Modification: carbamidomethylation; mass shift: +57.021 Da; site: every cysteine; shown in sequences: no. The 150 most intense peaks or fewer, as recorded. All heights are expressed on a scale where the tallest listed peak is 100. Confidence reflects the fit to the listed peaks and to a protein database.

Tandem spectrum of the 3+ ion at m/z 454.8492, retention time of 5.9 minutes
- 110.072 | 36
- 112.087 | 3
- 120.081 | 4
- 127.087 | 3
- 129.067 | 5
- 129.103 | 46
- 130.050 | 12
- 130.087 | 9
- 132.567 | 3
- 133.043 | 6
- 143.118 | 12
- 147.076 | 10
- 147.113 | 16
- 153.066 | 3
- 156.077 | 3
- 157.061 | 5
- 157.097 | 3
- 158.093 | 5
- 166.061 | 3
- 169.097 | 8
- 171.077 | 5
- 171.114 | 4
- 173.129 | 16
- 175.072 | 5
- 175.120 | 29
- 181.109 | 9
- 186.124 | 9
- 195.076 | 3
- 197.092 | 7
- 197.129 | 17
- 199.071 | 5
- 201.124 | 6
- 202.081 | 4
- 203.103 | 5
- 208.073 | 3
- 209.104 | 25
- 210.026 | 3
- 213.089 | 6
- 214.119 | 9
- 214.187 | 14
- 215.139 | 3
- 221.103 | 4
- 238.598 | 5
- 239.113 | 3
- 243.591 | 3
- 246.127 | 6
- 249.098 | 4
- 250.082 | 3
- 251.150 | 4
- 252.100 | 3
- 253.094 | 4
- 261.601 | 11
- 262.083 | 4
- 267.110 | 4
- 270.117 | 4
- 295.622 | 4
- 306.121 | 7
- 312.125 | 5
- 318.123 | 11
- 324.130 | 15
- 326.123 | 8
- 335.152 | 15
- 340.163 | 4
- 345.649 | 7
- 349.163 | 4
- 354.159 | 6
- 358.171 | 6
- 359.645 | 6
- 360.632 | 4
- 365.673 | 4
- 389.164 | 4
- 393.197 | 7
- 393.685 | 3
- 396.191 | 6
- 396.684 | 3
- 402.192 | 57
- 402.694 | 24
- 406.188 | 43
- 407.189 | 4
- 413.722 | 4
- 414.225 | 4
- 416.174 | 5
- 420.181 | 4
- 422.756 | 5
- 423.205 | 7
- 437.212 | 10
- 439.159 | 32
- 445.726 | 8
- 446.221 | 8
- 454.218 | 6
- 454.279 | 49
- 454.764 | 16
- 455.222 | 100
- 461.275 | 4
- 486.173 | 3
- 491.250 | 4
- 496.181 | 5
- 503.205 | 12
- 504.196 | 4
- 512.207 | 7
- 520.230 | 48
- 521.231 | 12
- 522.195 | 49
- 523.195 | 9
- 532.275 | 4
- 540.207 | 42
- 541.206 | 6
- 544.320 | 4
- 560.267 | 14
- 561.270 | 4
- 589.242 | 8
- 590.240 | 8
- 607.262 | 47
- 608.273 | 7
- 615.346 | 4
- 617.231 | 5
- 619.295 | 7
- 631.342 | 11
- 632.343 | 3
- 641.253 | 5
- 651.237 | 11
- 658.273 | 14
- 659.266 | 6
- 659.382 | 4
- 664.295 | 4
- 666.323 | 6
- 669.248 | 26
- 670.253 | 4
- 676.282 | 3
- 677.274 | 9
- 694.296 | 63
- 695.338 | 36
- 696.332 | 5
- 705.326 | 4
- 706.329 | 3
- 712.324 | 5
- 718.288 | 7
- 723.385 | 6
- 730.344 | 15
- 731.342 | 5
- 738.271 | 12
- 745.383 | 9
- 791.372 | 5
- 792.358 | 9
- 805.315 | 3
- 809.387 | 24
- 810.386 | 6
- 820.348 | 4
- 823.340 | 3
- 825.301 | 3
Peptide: HADDTESSNACR, 99%
Modified residues: only the fixed ones | Mass error: -0.6 ppm | Explained intensity: 41% | Cleavages seen: 10 of 11 | Organism: Danio rerio | Measured neutral mass: 1361.526 Da | Order not shown by the fragments: H1-A2
Assigned peaks:
y6 694.296
b5-H2O 522.195
y4 520.230
y5 607.262
y3 406.188
b5 540.207
Imm-H 110.072
b4 439.159
y1 175.120
b6 669.248
b2 209.104
b3 324.130
y2 335.152
b7-H2O 738.271
y4 isotope 521.231
y4-NH3 503.205
b6-H2O 651.237
b5-H2O^2+ 261.601
y2-NH3 318.123
internal SS-CO 147.076
b5-H2O isotope 523.195
y6-NH3 677.274
a2 181.109
b6-H2O^2+ 326.123
b3-H2O 306.121
Imm-C(cam) 133.043
b5 isotope 541.206
a6 641.253
internal SS 175.072
internal SS-H2O 157.061
y1-NH3 158.093
y3 isotope 407.189
b6 isotope 670.253
internal SN 202.081
y3-NH3 389.164
y5-NH3^2+ 295.622
Imm-R-NH3 112.087
y6-H2O 676.282
y7 823.340
b8-H2O 825.301

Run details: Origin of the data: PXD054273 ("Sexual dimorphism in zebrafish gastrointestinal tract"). Origin (species): Danio rerio. GI tract homogenized in 1% SDS with sonication; proteins run ~2 cm into 12% SDS-PAGE, in-gel reduction, alkylation and trypsin digestion; peptides extracted with formic acid/acetonitrile; label-free LC-MS/MS on Q Exactive HF. Conditions of this sample: material: gastrointestinal tract. The sample was digested using trypsin. Spectra were recorded on Q Exactive HF using HCD fragmentation.